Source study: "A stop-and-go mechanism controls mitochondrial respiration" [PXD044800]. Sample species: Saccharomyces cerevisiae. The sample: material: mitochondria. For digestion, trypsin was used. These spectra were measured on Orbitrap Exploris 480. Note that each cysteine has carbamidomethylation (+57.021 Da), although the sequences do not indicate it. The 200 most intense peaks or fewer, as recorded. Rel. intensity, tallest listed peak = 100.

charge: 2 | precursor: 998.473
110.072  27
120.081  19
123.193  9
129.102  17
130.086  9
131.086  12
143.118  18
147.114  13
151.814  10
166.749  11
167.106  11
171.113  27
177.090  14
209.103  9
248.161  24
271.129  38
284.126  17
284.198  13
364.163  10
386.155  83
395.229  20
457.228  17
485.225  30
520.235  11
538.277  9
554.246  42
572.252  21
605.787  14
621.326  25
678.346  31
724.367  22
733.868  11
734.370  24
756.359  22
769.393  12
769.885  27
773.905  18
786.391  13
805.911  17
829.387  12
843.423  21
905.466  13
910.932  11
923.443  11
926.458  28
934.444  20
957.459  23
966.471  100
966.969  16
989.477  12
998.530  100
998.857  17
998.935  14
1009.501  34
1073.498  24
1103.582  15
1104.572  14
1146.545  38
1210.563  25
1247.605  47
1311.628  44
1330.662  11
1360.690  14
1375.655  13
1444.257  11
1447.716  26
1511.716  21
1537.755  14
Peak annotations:
- 110.072: H immonium
- 120.081: F immonium
- 129.102: y1-H2O
- 130.086: y1-NH3
- 147.114: y1
- 248.161: y2
- 271.129: b2
- 284.126: internal GPE
- 386.155: b3
- 395.229: y3
- 457.228: a4
- 485.225: b4
- 554.246: b5-H2O
- 572.252: b5
- 605.787: y10²⁺
- 621.326: y5
- 678.346: y6
- 724.367: y13-CH4SO²⁺
- 756.359: y13²⁺
- 773.905: y14-CH4SO²⁺
- 786.391: b7
- 805.911: y14²⁺
- 923.443: b8
- 926.458: y8
- 966.471: parent-CH4SO²⁺
- 966.969: parent-CH4SO²⁺ M+1
- 989.477: parent-H2O²⁺
- 1009.501: y9-CH4SO
- 1073.498: y9
- 1210.563: y10
- 1247.605: y11-CH4SO
- 1311.628: y11
- 1360.690: y12-CH4SO
- 1447.716: y13-CH4SO
- 1511.716: y13
Match: [Formyl]-LEDVSITHM[Oxidation]TFGPEFTK - 90%
Chemical formula: C89H134N20O30S
Monoisotopic mass: 1994.9295 Da
Bonds covered: 13 of 16
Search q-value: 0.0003
Protein match: Prohibitin-1 (PHB1, P40961)
Protein positions: 167-183
Organism: Saccharomyces cerevisiae
Precursor neutral mass: 1994.931 Da